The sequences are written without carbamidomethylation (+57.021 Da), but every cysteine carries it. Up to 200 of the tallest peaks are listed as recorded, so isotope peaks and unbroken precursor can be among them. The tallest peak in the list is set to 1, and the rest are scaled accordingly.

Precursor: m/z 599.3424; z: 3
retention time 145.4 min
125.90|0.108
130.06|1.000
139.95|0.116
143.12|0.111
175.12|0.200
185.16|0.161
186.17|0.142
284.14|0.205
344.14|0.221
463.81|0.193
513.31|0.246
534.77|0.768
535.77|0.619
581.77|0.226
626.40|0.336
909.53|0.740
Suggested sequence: LVFLDDLAPWIQIPR - fairly confident
Modified residues: none
Elemental formula: C87H134N20O21
Theoretical neutral mass: 1795.0032 Da
Explained intensity: 35%
Observed mass: 1795.005 Da
Fragment assignments: 175.12 -> y1; 513.31 -> y4; 626.40 -> y5; 909.53 -> y7; 185.16 -> a2; 344.14 -> int LDD

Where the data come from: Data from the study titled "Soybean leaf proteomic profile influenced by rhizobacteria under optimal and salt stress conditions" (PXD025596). The biological source of the sample is Glycine max. Sample conditions: material: leaf; setting: growth chamber, vermiculite; time: 28 days after planting. The proteins had been digested by trypsin. Measurements were performed with Q Exactive HF as the instrument.